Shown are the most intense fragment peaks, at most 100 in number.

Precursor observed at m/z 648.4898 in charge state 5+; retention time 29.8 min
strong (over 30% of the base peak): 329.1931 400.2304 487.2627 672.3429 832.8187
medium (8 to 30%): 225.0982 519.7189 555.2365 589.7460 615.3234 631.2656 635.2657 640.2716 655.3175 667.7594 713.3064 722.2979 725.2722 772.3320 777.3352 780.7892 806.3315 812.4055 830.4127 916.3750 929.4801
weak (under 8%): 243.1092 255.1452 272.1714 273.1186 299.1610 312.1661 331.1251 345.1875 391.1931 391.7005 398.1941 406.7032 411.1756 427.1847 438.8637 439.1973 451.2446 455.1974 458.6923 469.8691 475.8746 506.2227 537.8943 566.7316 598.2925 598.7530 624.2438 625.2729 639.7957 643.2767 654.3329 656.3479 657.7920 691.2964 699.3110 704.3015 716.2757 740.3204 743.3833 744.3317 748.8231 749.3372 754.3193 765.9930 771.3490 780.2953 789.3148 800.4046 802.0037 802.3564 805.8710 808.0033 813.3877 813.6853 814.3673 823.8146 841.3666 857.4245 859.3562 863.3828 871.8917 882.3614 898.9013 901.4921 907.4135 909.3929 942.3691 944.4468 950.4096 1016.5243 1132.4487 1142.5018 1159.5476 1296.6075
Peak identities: y2 272.1714; y3 329.1931; y4 400.2304; y5 487.2627; y6 615.3234; y7 672.3429; y8 800.4046; y9 857.4245; y10 944.4468; y12 1159.5476; y13 1296.6075; y17^2 871.8917; y18^2 907.4135; b2 225.0982; b3 411.1756; b5 635.2657; b6 772.3320; b7 909.3929; b7^2 455.1974; b8^2 519.7189; b9^2 555.2365; b10^2 598.7530; b12^2 713.3064; b12^3 475.8746; b13^2 748.8231; b14^2 806.3315; b14^3 537.8943; b22^3 813.6853; y2-NH3 255.1452; y3-NH3 312.1661; y6-NH3 598.2925; y6-H2O^2 299.1610; y7-H2O 654.3329; y7-NH3 655.3175; y8-H2O^2 391.7005; y13-H2O^2 639.7957; y16-NH3^2 805.8710; y17-NH3^2 863.3828; y18-NH3^2 898.9013; b6-H2O 754.3193; b10-H2O^2 589.7460; b11-H2O^2 640.2716; b12-H2O^2 704.3015; b13-NH3^2 740.3204; a6 744.3317; GQG internal 243.1092; QSG internal 273.1186
Best match: HSWSHHHEASTQADSSR[Deamidated]HSQSGQGQSAGPR 85%
Modified residues: citrullination on R17
Elemental formula: C130H192N50O49
Calculated monoisotopic mass: 3237.4069 Da
From protein: Filaggrin (FLG, P20930)
Protein positions: 3501-3530
Neutral mass: 3237.413 Da
Order not fixed by the main ion series: H1-S2, S4-H5, T11-Q12, S15-R17, S19-Q20, P29-R30

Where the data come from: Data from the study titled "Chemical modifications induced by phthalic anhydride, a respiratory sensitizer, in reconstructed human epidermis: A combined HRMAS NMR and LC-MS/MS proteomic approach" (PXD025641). The material is from Homo sapiens. The sample: material: reconstructed human epidermis; treatment: phthalic anhydride (13C). The proteins were cleaved with trypsin. Source instrument: Q Exactive HF.